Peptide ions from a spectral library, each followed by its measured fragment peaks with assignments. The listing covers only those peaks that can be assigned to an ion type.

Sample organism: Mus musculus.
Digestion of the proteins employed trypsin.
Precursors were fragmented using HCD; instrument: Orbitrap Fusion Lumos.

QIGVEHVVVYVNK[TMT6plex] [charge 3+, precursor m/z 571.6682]
136.076 45 imm. Y
171.149 3 int(VV-28)
199.144 2 int(VV)
209.140 3 int(HV-28)
214.155 21 a2
224.139 3 b2-18
225.123 3 b2-17
230.170 33 cleaved tag
235.144 12 int(VY-28)
237.135 4 int(HV)
242.150 3 b2
249.098 3 int(EH-18)
263.139 2 int(VY)
267.109 9 int(EH)
281.161 2 b3-18
299.172 2 b3
323.669 33 b6-18(2+)
332.674 3 b6(2+)
336.203 3 int(HVV)
348.167 3 int(VEH-18)
362.208 2 int(VVY)
366.177 8 int(VEH)
373.204 19 b7-18(2+)
376.276 43 y1
380.229 4 b4-18
381.213 4 b4-17
382.209 2 b7(2+)
422.738 10 b8-18(2+)
423.199 14 int(GVEH)
435.271 2 int(HVVV)
465.246 3 int(VEHV)
472.272 3 b9-18(2+)
473.293 14 y2-17
481.278 2 b9(2+)
490.319 100 y2
509.272 24 b5-18
510.254 2 b5-17
527.282 2 b5
589.387 46 y3
636.348 2 a6
646.331 33 b6-18
647.315 40 b6-17
664.342 8 b6
735.420 5 y4-17
745.399 10 b7-18
746.384 35 b7-17
752.450 47 y4
763.410 8 b7
834.490 3 y5-17
844.467 8 b8-18
845.451 38 b8-17
851.518 28 y5
862.478 6 b8
933.556 2 y6-17
943.536 4 b9-18
944.520 17 b9-17
950.587 17 y6
961.547 5 b9
1049.656 5 y7
1107.584 2 b10-17
ID confidence: 0.99

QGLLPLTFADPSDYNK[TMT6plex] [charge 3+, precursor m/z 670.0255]
120.081 70 imm. F
136.076 30 imm. Y
168.077 5 b2-18
186.087 12 b2
230.170 72 cleaved tag
271.177 6 a3
281.161 10 b3-18
282.109 15 int(DPS-18)
282.145 9 b3-17
294.181 24 int(PLT-18)
299.172 48 b3
300.119 20 int(DPS)
312.192 18 int(PLT)
320.161 5 int(TFA)
334.140 9 int(FAD)
376.276 100 y1
394.245 11 b4-18
395.229 4 b4-17
412.256 13 b4
435.188 11 int(TFAD)
473.292 8 y2-17
476.750 11 y6(2+)
490.319 68 y2
509.308 5 b5
645.324 14 int(PLTFAD)
653.382 52 y3
705.427 6 b7-18
751.384 5 y4-17
768.409 36 y4
837.431 8 y5-18
855.440 36 y5
934.483 13 y6-18
952.493 45 y6
ID confidence: 0.99

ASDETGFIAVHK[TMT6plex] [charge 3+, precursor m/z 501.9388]
120.081 27 imm. F
141.066 6 b2-18
159.076 10 b2
175.071 4 int(SD-28)
177.102 4 int(GF-28)
185.056 4 int(SD-18)
185.128 3 int(IA)
203.066 8 int(SD)
205.097 4 int(GF)
213.087 3 int(ET-18)
217.082 10 int(DE-28)
230.170 26 cleaved tag
231.097 2 int(ET)
233.164 4 int(FI-28)
237.134 2 int(VH)
245.077 12 int(DE)
256.093 10 b3-18
257.171 36 y2(2+)
261.159 3 int(FI)
274.103 3 b3
288.134 2 int(TGF-18)
306.145 12 int(TGF)
306.705 9 y3(2+)
308.172 2 int(AVH)
314.098 3 int(SDE-18)
318.181 11 int(GFI)
328.114 2 int(DET-18)
332.108 3 int(SDE)
332.197 3 int(FIA)
342.224 13 y4(2+)
346.125 3 int(DET)
376.276 78 y1
385.135 5 b4-18
389.218 7 int(GFIA)
398.766 13 y5(2+)
403.146 4 b4
419.229 2 int(TGFI)
435.186 2 int(ETGF)
472.299 3 y6(2+)
495.324 4 y2-18
513.335 100 y2
542.328 2 y8-18(2+)
551.335 6 y8(2+)
606.850 2 y9-18(2+)
612.403 35 y3
615.855 2 y9(2+)
683.440 55 y4
796.523 16 y5
943.592 2 y6
1000.612 4 y7
ID confidence: 0.99

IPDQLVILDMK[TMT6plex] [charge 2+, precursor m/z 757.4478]
183.149 8 a2
211.144 5 b2
230.170 50 cleaved tag
326.171 10 b3
341.146 100 int(PDQ)
341.218 6 int(QLV)
342.203 12 int(ILD)
357.177 10 int(DQL)
376.276 75 y1
426.235 26 a4
436.220 4 b4-18
437.204 11 b4-17
454.230 74 b4
507.316 92 y2
539.319 15 a5
553.298 22 int(PDQLV)
567.314 13 b5
622.343 50 y3
638.387 6 a6
666.382 8 b6
735.427 61 y4
848.511 73 y5
947.579 41 y6
1060.663 9 y7
1171.700 3 y8-17
ID confidence: 0.99

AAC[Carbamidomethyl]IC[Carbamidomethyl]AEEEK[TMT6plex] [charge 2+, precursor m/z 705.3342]
133.043 47 imm. C(cam)
143.081 5 b2
204.080 7 int(AC[Carbamidomethyl]-28)
230.170 20 cleaved tag
232.075 12 int(AC[Carbamidomethyl])
246.127 29 int(C[Carbamidomethyl]I-28)
259.092 1 int(EE)
274.122 11 int(C[Carbamidomethyl]I)
275.117 8 a3
303.112 62 b3
345.159 4 int(AC[Carbamidomethyl]I)
361.118 6 int(C[Carbamidomethyl]AE)
376.276 35 y1
388.202 3 a4
416.196 4 b4
434.153 6 int(C[Carbamidomethyl]IC[Carbamidomethyl])
487.308 4 y2-18
490.161 2 int(C[Carbamidomethyl]AEE)
505.190 2 int(AC[Carbamidomethyl]IC[Carbamidomethyl])
505.319 34 y2
616.351 9 y3-18
634.361 43 y3
745.393 12 y4-18
763.404 53 y4
816.431 4 y5-18
834.441 72 y5
976.460 11 y6-18
977.445 8 y6-17
994.471 100 y6
1089.545 2 y7-18
1107.555 23 y7
1267.586 2 y8
ID confidence: 0.99

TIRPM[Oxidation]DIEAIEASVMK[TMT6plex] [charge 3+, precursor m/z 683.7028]
157.133 4 int(AI-28)
173.092 2 int(EA-28)
183.076 6 int(EA-18)
185.128 2 int(AI)
187.144 6 a2
201.087 2 int(EA)
215.139 5 b2
230.170 13 cleaved tag
243.134 6 int(IE)
245.095 1 int(PM[Oxidation])
314.171 3 int(IEA)
343.246 1 a3
360.123 3 int(PM[Oxidation]D)
365.681 3 b6(2+)
371.240 6 b3
376.276 40 y1
422.223 5 b7(2+)
473.207 1 int(PM[Oxidation]DI)
486.745 12 b8(2+)
507.316 100 y2
513.258 2 b9-18(2+)
516.223 3 int(RPM[Oxidation]D)
522.263 16 b9(2+)
578.805 2 b10(2+)
602.249 1 int(PM[Oxidation]DIE)
606.385 23 y3
615.328 3 b5
643.327 2 b11(2+)
666.357 8 b6-64
673.286 2 int(PM[Oxidation]DIEA)
675.404 2 y4-18
693.417 35 y4
730.355 21 b6
746.444 2 y5-18
764.454 23 y5
779.442 2 b7-64
843.439 11 b7
875.486 5 y6-18
893.496 12 y6
908.484 16 b8-64
944.487 4 a8
972.482 42 b8
979.520 22 b9-64
1006.579 1 y7
1015.524 15 a9
1025.508 4 b9-18
1043.519 89 b9
1092.604 9 b10-64
1128.608 10 a10
1156.603 20 b10
1221.647 8 b11-64
1257.649 1 a11
1285.646 5 b11
1292.682 2 b12-64
1379.717 1 b13-64
1425.702 6 b13-18
ID confidence: 0.98